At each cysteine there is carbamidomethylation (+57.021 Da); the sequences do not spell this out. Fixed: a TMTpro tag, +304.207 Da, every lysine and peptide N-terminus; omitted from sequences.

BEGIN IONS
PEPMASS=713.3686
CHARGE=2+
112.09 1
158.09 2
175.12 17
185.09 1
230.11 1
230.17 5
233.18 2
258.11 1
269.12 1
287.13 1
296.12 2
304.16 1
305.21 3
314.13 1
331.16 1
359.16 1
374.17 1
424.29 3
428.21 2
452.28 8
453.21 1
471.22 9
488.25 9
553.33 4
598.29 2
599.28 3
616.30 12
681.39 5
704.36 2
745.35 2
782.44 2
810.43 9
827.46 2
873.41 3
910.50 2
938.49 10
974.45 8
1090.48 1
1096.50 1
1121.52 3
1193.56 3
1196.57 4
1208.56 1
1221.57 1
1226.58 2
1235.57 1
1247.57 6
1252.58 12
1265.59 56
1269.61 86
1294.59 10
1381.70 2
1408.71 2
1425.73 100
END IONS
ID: FTQEQPSER, 0.99
Modified residues: only the fixed ones | Molecular formula: C55[13C]7H97N15[15N]2O21 | Cleavages seen: 7 of 8 | Protein: Protein phosphatase 1 regulatory subunit (PPP1R12B, A0A9F5N2M2) | Protein positions: 726-734 | Observed mass: 1424.723 Da | Residues the ladder does not order: P6-S7
Peaks accounted for: 175.12 is y1; 304.16 is y2; 488.25 is y4; 616.30 is y5; 745.35 is y6; 873.41 is y7; 974.45 is y8; 452.28 is b1; 553.33 is b2; 681.39 is b3; 810.43 is b4; 938.49 is b5; 158.09 is y1-17; 287.13 is y2-17; 374.17 is y3-17; 471.22 is y4-17; 598.29 is y5-18; 599.28 is y5-17; 424.29 is a1; 782.44 is a4; 910.50 is a5; 704.36 is p-18^2+; 1425.73 is p; 296.12 is int(PSE-18); 314.13 is int(PSE); 359.16 is int(TQE); 112.09 is imm. R-17; 305.21 is intact tag

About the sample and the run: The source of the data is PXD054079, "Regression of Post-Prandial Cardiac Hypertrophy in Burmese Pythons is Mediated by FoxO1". Sample species: Python bivittatus. Experimental condition: material: heart ventricle tissue; mixed: pooled feeding timepoints (TMT multiplex). Protease for the digest: trypsin. Acquisition was done on Q Exactive HF-X. Fragments with a clear isotope pattern were recalculated as singly charged ions.